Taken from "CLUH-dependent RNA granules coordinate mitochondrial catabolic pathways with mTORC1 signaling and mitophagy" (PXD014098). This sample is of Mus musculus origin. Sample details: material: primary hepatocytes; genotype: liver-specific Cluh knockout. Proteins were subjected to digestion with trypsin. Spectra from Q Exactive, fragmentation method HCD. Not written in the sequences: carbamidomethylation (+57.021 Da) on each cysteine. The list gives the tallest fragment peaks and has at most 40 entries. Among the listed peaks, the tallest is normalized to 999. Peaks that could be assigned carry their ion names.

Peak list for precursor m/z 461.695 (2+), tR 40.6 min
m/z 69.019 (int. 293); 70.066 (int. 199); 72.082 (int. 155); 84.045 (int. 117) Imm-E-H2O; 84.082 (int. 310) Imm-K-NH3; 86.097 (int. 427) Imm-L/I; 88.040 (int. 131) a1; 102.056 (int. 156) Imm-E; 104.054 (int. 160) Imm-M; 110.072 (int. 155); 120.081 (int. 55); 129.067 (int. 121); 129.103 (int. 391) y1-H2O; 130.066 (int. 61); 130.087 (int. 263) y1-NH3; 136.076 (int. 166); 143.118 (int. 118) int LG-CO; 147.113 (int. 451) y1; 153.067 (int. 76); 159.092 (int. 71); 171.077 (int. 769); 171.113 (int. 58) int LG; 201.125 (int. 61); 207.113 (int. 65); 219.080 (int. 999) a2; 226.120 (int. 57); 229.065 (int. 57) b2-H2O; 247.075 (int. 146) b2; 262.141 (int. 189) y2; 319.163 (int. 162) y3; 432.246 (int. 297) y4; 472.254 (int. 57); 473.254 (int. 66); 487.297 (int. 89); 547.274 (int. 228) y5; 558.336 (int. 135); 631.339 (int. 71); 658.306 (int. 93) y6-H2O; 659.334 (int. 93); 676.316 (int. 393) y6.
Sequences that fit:
  DMEDLGDK 99%
Molecular formula: C36H59N9O17S
Matched intensity: 65%
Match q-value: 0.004
Taxon: Mus musculus
Observed mass: 921.375 Da
Peptide ends: one end was not made by the enzyme